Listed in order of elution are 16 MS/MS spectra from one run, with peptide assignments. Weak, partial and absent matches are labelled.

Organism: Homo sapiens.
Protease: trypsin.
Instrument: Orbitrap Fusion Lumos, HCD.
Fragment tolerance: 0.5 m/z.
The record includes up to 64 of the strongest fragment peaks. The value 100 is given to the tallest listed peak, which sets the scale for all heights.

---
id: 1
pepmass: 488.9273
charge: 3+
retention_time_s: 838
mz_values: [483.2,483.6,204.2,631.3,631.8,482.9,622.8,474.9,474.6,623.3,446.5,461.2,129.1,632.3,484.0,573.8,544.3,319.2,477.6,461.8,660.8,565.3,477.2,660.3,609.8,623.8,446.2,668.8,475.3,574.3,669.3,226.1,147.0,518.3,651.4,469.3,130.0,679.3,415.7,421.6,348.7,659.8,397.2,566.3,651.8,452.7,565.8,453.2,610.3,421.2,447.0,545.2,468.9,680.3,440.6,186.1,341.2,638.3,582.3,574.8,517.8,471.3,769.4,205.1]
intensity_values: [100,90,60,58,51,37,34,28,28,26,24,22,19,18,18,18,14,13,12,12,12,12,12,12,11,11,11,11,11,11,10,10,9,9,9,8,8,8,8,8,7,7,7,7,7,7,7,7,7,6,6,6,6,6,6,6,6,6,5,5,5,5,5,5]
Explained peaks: 483.2 is precursor-H2O+++ | 204.2 is y2 | 631.3 is b10++ | 461.2 is b7++ | 129.1 is y1-H2O | 573.8 is b9++ | 544.3 is y5 | 319.2 is y3 | 660.3 is b11++ | 147.0 is y1 | 679.3 is b5-NH3 | 348.7 is b5++ | 397.2 is b6++ | 453.2 is b3 | 545.2 is y5 M+1 | 582.3 is b4 | 769.4 is y7
Peptide: (+43.01)-RRPENPKPQDGK, probability 60%

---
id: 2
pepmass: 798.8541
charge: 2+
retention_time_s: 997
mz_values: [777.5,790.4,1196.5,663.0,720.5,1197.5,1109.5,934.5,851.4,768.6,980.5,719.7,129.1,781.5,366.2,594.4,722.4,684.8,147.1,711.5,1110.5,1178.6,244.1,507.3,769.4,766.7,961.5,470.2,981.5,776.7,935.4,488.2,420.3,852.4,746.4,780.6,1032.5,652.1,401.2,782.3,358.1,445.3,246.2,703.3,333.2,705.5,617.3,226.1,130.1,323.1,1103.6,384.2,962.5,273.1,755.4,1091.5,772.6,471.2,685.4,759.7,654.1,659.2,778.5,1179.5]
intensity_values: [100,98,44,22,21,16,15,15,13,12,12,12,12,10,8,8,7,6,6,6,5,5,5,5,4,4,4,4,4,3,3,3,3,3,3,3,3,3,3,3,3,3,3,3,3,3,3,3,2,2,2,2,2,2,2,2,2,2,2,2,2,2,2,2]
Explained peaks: 1196.5 is y11 | 663.0 is y12++ | 720.5 is y13++ | 1197.5 is y11 M+1 | 1109.5 is y10 | 851.4 is y8 | 980.5 is y9 | 129.1 is y1-H2O | 594.4 is y6 | 722.4 is y7 | 147.1 is y1 | 1110.5 is y10 M+1 | 1178.6 is y11-H2O | 507.3 is y5 | 470.2 is b4-H2O | 981.5 is y9 M+1 | 488.2 is b4 | 420.3 is y4 | 852.4 is y8 M+1 | 746.4 is b6 | 401.2 is b3 | 246.2 is y2 | 333.2 is y3 | 617.3 is b5 | 384.2 is b3-NH3 | 273.1 is b2 | 1091.5 is y10-H2O
Peptide: (+43.01)-NDKSEEEQSSSSVK, probability 90%
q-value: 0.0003
Protein: Heterogeneous nuclear ribonucleoproteins C1/C2 (HNRNPC, P07910)

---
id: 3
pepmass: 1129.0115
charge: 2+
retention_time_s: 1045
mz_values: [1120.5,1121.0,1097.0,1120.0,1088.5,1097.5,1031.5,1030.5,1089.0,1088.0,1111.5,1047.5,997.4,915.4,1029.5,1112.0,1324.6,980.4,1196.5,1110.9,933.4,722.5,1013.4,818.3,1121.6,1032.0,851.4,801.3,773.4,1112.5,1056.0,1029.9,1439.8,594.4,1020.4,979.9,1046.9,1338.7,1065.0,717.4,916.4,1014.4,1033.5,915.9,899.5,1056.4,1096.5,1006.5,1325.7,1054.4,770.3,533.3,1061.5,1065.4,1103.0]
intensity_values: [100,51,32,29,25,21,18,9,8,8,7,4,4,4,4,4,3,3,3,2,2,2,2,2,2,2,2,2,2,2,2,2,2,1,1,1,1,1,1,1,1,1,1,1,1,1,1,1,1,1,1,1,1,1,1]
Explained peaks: 1121.0 is precursor-NH3++ | 1120.0 is precursor-H2O++ | 997.4 is b18-H2O++ | 1029.5 is y18++ | 1324.6 is y12 | 980.4 is y9 | 1196.5 is y11 | 933.4 is b8 | 722.5 is y7 | 1325.7 is y12 M+1
Peptide: QAVEM(+15.99)KN(+0.98)DKSEEEQSSSSVK, probability 98%
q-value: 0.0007
Protein: Heterogeneous nuclear ribonucleoproteins C1/C2 (HNRNPC, P07910)

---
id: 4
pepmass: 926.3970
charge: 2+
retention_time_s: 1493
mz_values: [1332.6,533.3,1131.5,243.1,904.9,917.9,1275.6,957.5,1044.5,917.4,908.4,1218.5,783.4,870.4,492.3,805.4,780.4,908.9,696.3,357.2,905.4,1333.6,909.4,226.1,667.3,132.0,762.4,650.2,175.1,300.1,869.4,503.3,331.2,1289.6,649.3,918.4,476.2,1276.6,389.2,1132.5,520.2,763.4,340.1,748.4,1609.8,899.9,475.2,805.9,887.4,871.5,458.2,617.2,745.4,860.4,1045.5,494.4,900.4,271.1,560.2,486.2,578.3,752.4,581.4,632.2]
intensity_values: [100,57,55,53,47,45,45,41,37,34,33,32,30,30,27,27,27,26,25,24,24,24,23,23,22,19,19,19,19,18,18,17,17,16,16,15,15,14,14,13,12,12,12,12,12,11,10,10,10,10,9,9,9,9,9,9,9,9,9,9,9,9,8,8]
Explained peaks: 1332.6 is y14 | 533.3 is y5 | 1131.5 is y11 | 243.1 is b2 | 917.9 is precursor-H2O++ | 1275.6 is y13 | 957.5 is y9 | 1044.5 is y10 | 1218.5 is y12 | 783.4 is y7 | 870.4 is y8 | 492.3 is a5 | 805.4 is y17++ | 696.3 is y6 | 357.2 is b4 | 1333.6 is y14 M+1 | 226.1 is b2-NH3 | 175.1 is y1 | 300.1 is b3 | 869.4 is y18++ | 503.3 is b5-NH3 | 476.2 is y4 | 1276.6 is y13 M+1 | 389.2 is y3 | 1132.5 is y11 M+1 | 520.2 is b5 | 340.1 is b4-NH3 | 748.4 is y15++ | 1609.8 is y17 | 871.5 is y8 M+1 | 458.2 is y4-H2O | 617.2 is b7-NH3 | 860.4 is y18-H2O++ | 1045.5 is y10 M+1 | 560.2 is b6-NH3
Peptide: NQGGYGGSSSSSSYGSGR(+0.98)R, probability 90%
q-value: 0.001

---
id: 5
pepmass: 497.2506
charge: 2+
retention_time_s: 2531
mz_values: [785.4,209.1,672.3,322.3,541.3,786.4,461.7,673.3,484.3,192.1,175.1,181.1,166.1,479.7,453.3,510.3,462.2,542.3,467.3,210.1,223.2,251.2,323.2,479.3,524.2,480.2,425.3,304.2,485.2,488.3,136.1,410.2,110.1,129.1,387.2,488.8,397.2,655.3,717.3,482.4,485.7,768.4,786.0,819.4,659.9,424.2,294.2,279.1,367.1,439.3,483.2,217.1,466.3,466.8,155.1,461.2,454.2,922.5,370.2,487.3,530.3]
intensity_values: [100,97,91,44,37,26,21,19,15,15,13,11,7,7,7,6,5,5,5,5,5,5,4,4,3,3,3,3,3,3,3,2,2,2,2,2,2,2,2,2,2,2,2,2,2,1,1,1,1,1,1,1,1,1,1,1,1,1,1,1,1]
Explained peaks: 785.4 is y7 | 209.1 is b2 | 672.3 is y6 | 322.3 is b3 | 541.3 is y5 | 461.7 is y8++ | 673.3 is y6 M+1 | 484.3 is y4 | 192.1 is b2-NH3 | 175.1 is y1 | 181.1 is a2 | 453.3 is b4 | 510.3 is b5 | 542.3 is y5 M+1 | 467.3 is y4-NH3 | 524.2 is y5-NH3 | 425.3 is a4 | 304.2 is b3-H2O | 485.2 is y4 M+1 | 488.3 is precursor-H2O++ | 410.2 is b8++ | 110.1 is imm(H) | 387.2 is y3 | 454.2 is b4 M+1
Peptide: AHIMGPPDR, probability 99%
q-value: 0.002
Protein: Far upstream element-binding protein 2 (KHSRP, Q92945)

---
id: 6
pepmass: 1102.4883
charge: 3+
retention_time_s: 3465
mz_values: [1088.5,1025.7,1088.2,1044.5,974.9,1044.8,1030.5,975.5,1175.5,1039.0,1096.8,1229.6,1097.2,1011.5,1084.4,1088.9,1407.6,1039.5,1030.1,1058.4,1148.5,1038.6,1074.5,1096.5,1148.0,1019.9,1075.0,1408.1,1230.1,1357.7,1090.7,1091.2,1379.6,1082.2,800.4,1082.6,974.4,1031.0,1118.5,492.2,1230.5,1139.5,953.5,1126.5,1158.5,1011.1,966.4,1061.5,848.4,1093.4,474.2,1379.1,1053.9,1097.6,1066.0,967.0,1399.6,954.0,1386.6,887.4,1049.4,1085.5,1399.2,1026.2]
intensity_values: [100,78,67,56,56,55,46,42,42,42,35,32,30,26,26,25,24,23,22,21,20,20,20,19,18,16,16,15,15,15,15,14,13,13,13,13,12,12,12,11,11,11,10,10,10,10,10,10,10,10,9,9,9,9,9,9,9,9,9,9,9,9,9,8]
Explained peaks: 1025.7 is y31+++ or b32+++ | 974.9 is y20++ | 1044.8 is y32+++ or b33+++ | 1175.5 is y13 | 1039.0 is y21++ | 1096.8 is precursor-H2O+++ | 1011.5 is b11 | 1407.6 is y29++ | 1148.5 is y23++ | 1074.5 is y22++ | 1230.1 is y24++ | 1357.7 is b14 | 1379.6 is y28++ | 800.4 is y8 | 974.4 is y10 | 1118.5 is y12 | 492.2 is b5 | 1158.5 is b12 or y13-NH3 | 1061.5 is y11 | 848.4 is b10 or y18++ | 474.2 is b5-H2O | 887.4 is y9
Peptide: SSGPYGGGGQYFAKPRN(+0.98)QGGYGGSSSSSSYGSGR, probability 45%; SSGPYGGGGQYFAKPR(+0.98)NQGGYGGSSSSSSYGSGR, probability 20%; SSGPYGGGGQYFAKPRNQ(+0.98)GGYGGSSSSSSYGSGR, probability 15%
Protein: Heterogeneous nuclear ribonucleoprotein A1 (HNRNPA1, P09651)

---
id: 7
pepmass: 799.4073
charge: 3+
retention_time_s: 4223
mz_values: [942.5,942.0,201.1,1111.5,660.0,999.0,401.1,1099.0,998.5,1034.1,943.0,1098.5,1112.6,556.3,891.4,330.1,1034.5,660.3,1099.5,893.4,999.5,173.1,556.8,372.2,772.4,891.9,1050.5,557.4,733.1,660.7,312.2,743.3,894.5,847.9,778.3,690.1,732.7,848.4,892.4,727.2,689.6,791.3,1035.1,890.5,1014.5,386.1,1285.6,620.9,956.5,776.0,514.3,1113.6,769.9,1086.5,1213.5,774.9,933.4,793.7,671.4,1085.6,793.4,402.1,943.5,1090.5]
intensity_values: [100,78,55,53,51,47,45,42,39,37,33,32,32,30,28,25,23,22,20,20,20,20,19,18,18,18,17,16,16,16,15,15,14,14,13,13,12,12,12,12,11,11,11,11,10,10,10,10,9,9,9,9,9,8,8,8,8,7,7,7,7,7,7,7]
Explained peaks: 942.5 is y18++ | 201.1 is b2 | 1111.5 is y11 | 999.0 is y19++ | 401.1 is b4 | 1099.0 is y21++ | 1034.1 is y20++ | 1112.6 is y11 M+1 | 556.3 is y11++ | 891.4 is y17++ | 330.1 is b3 | 173.1 is a2 | 312.2 is b3-H2O | 847.9 is y16++ | 1014.5 is y10 | 1285.6 is b12 | 776.0 is y22+++ | 514.3 is b5 | 774.9 is y15++ | 793.7 is precursor-H2O+++ | 402.1 is b4 M+1
Peptide: AEEAITSFNGHKPPGSSEPITVK, probability 90%
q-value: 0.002
Protein: ELAV-like protein 1 (ELAVL1, Q15717)

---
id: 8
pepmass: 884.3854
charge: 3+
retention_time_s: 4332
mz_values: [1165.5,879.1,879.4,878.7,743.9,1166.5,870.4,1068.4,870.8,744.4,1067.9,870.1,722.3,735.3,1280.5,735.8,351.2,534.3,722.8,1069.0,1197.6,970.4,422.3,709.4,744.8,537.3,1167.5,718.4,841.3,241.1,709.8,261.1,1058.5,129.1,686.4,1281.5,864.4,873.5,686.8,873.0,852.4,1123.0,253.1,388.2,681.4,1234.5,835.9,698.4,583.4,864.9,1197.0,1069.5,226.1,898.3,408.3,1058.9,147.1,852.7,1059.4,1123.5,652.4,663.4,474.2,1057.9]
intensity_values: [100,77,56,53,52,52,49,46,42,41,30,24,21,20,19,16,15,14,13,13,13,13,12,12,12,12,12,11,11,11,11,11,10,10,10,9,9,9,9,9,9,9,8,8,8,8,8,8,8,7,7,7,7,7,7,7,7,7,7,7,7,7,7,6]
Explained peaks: 1165.5 is y10 | 878.7 is precursor-H2O+++ | 743.9 is b12++ | 1166.5 is y10 M+1 | 1068.4 is y9 | 1067.9 is y18++ | 1280.5 is y11 | 709.4 is y12++ | 537.3 is y4 | 841.3 is y21+++ | 241.1 is b2-H2O | 261.1 is y2 | 129.1 is y1-H2O | 686.4 is b11++ | 1281.5 is y11 M+1 | 852.4 is y7 | 388.2 is b3 | 1234.5 is b10 | 583.4 is y10++ | 1197.0 is y20++ | 898.3 is y15++ | 408.3 is y3 | 1058.9 is y18-H2O++ | 147.1 is y1 | 1123.5 is y19-H2O++ | 652.4 is y5 | 1057.9 is b18++
Peptide: (+43.01)-SQEEPKDTFEHDPSESIDEFNK, probability 85%
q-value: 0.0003
Protein: Bcl-2-associated transcription factor 1 (BCLAF1, Q9NYF8)

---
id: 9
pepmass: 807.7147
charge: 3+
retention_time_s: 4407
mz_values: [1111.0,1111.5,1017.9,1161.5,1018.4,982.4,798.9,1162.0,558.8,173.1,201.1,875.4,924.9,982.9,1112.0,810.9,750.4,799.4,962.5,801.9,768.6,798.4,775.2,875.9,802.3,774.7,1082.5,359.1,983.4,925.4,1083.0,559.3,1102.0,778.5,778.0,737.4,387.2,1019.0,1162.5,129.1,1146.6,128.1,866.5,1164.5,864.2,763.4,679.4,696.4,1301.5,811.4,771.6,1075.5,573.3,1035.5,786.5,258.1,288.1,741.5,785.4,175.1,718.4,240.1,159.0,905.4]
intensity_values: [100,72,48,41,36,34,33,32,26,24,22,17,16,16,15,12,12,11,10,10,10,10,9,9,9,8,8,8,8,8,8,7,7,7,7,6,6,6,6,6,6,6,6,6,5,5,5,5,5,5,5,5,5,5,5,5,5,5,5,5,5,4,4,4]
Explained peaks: nothing assigned
Peptide: unidentified

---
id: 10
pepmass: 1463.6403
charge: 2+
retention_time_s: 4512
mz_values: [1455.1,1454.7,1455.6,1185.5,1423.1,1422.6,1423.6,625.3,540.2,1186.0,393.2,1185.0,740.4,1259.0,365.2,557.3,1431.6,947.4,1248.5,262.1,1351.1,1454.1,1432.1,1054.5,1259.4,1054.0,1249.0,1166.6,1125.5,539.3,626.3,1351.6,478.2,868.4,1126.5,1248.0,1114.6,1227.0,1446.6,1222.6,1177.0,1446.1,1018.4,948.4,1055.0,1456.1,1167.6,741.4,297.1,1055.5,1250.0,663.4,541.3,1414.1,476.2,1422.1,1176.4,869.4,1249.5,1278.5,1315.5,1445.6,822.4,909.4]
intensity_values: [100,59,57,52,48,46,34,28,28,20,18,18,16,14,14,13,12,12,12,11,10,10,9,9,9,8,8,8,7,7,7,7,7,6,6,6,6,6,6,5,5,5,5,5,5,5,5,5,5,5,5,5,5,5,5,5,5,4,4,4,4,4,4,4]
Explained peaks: 1455.1 is precursor-NH3++ | 1185.5 is y21++ | 1422.6 is y12 | 625.3 is y5 | 540.2 is b5-NH3 | 393.2 is b4-NH3 | 740.4 is y6 | 1259.0 is y22++ or b23-H2O++ | 557.3 is b5 | 262.1 is y2 | 1351.1 is y24++ | 1454.1 is precursor-H2O++ | 539.3 is b5-H2O | 478.2 is y4 | 868.4 is y7 | 741.4 is y6 M+1 | 297.1 is b3 | 541.3 is b5-NH3 M+1 | 869.4 is y7 M+1 | 1278.5 is y10 | 822.4 is b8-NH3 | 909.4 is b9-NH3
Peptide: QPAIM(+15.99)PGQSYGLEDGSC(+57.02)SYKDFSESR at M+1, probability 90%
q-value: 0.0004
Protein: Heterogeneous nuclear ribonucleoprotein L (HNRNPL, P14866)

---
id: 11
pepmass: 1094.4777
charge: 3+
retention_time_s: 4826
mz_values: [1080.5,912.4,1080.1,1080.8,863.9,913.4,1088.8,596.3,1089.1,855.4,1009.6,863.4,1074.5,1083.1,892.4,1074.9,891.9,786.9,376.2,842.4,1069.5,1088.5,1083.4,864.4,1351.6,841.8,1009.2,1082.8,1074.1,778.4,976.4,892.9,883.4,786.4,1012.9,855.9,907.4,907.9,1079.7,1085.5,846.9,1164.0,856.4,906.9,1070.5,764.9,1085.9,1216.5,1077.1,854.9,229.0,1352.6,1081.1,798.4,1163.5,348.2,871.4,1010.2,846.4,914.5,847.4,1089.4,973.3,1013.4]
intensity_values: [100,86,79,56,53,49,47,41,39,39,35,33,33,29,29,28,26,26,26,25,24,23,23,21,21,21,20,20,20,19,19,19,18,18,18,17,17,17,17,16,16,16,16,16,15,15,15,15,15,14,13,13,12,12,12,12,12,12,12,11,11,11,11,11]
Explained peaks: 912.4 is y10 | 913.4 is y10 M+1 | 1088.8 is precursor-H2O+++ | 596.3 is y6 | 855.4 is y9 | 376.2 is y4 or b4 | 1351.6 is y29++ | 229.0 is b3 | 798.4 is y8 | 348.2 is a4 | 871.4 is y18++
Peptide: GGNFGFGDSRGGGGNFGP(+15.99)GPGSNFRGGSDGYGSGR, probability 25%; GGNFGFGDSRGGGGNFGPGP(+15.99)GSNFRGGSDGYGSGR, probability 10%

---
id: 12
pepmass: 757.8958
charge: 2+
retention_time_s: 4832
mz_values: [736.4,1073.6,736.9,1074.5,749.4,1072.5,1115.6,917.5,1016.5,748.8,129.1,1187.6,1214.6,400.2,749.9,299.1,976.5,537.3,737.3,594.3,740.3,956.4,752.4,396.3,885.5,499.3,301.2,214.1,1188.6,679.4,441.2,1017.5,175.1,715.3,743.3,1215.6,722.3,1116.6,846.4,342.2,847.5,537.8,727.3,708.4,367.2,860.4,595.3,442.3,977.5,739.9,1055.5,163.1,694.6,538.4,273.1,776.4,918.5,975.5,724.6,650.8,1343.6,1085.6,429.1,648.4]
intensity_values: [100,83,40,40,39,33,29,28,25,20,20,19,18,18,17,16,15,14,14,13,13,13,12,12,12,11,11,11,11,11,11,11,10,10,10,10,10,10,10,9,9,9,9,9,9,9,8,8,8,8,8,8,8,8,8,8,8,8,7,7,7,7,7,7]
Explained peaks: 749.4 is precursor-H2O++ | 129.1 is y1-H2O | 956.4 is y8 | 885.5 is y7 | 743.3 is b7 | 367.2 is y3 | 650.8 is y11++ | 1085.6 is y9
Peptide: KSDVEAIFSK(+43.01)YGK, probability 40%

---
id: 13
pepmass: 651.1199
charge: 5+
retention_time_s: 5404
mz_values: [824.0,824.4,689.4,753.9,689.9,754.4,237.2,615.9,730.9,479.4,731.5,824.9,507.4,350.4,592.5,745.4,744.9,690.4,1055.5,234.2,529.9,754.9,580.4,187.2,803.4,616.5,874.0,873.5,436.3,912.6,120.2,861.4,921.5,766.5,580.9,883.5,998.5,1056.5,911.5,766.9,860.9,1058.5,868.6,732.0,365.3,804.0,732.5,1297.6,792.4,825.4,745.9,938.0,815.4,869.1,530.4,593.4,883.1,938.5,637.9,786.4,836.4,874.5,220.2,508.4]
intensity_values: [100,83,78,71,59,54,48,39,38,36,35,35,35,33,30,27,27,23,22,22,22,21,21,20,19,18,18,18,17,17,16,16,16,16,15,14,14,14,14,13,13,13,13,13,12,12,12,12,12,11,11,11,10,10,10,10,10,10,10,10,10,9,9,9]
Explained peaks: nothing assigned
Peptide: not identified

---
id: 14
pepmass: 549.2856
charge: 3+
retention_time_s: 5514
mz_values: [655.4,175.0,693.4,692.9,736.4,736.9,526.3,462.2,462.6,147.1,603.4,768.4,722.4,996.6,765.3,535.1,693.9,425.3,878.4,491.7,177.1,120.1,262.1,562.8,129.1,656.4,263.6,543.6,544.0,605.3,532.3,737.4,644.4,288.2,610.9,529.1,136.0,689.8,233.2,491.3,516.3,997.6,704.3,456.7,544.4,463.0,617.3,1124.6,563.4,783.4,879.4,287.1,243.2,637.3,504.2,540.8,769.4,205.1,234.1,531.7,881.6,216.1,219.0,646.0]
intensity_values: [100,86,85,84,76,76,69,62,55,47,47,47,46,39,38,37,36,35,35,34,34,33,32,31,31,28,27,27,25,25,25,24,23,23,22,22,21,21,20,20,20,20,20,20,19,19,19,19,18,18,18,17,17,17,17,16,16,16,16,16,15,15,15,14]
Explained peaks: 655.4 is y5 | 175.0 is b1 or y1 | 692.9 is y11++ | 736.4 is y12++ or b12++ | 526.3 is y4 | 462.2 is y11+++ | 147.1 is a1 | 768.4 is y6 | 996.6 is y8 | 765.3 is b6 | 425.3 is y3 | 878.4 is b7 | 262.1 is b2 | 562.8 is y9++ | 656.4 is y5 M+1 | 263.6 is y4++ | 543.6 is precursor-H2O+++ | 644.4 is y10++ | 288.2 is y2 | 136.0 is imm(Y) | 491.3 is y12+++ or b12+++ | 997.6 is y8 M+1 | 1124.6 is y9 | 879.4 is b7 M+1 | 637.3 is y5-H2O | 504.2 is b4-H2O | 769.4 is y6 M+1 | 881.6 is y7
Peptide: (+43.01)-MSPYKDILETHLR, probability 85%
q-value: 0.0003
Protein: DNA-dependent protein kinase catalytic subunit (PRKDC, P78527)

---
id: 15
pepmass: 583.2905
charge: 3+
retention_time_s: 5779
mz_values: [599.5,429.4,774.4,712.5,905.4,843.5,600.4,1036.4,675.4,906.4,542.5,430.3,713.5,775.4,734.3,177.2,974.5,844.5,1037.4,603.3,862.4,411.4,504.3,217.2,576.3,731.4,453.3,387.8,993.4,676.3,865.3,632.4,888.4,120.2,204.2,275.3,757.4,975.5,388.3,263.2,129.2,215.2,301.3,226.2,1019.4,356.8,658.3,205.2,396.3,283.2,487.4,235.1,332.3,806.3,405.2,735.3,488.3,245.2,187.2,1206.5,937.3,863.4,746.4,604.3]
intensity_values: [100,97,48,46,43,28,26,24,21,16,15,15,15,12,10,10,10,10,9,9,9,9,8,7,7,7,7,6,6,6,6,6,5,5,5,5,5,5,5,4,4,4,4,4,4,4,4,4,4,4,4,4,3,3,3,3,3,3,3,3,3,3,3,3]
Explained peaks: 599.5 is y7 | 429.4 is y5 | 774.4 is b6 | 712.5 is y8 | 905.4 is b7 | 843.5 is y9 | 600.4 is y7 M+1 | 1036.4 is b8 | 675.4 is b5 | 906.4 is b7 M+1 | 542.5 is y6 | 430.3 is y5 M+1 | 713.5 is y8 M+1 | 775.4 is b6 M+1 | 974.5 is y10 | 844.5 is y9 M+1 | 1037.4 is b8 M+1 | 411.4 is y5-H2O | 576.3 is b4 | 731.4 is y14++ | 453.3 is b7++ | 387.8 is b6++ | 676.3 is b5 M+1 | 888.4 is b7-NH3 | 204.2 is y2 | 275.3 is y3 | 757.4 is b6-NH3 | 975.5 is y10 M+1 | 129.2 is y1-H2O | 356.8 is y8++ | 658.3 is b5-NH3 | 332.3 is y4 | 187.2 is y2-NH3 | 1206.5 is b10 | 746.4 is a6
Peptide: (+43.01)-KDC(+57.02)EVVMMIGLPGAGK, probability 45%

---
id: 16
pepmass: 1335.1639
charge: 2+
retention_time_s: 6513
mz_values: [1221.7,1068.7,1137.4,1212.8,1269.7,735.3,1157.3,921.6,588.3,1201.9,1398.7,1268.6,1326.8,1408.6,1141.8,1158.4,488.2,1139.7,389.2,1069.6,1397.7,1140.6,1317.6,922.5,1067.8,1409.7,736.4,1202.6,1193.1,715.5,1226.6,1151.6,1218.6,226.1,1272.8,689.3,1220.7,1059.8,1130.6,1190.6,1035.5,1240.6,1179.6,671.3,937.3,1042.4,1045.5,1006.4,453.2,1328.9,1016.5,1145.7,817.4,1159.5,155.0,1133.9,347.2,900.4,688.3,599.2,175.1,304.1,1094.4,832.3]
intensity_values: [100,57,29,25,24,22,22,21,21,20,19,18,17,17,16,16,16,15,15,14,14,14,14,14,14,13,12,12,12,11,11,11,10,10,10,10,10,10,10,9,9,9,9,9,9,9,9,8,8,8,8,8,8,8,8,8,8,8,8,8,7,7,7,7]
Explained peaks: 1221.7 is y21++ | 1068.7 is y9 | 735.3 is y6 | 921.6 is y8 | 588.3 is y5 | 1268.6 is y11 | 1139.7 is y10 | 1069.6 is y9 M+1 | 1397.7 is y12 | 1140.6 is y10 M+1 | 922.5 is y8 M+1 | 736.4 is y6 M+1 | 715.5 is b6 | 1272.8 is b11 | 453.2 is b4 | 817.4 is y7-NH3 | 900.4 is b8-NH3 | 599.2 is b5-NH3 | 175.1 is y1 | 304.1 is y2
Peptide: NLPQYVSN(+0.98)ELLEEAFSVFGQVER, probability 60%; NLPQYVSNELLEEAFSVFGQVER at M+1, probability 35%
Protein: Non-POU domain-containing octamer-binding protein (NONO, Q15233)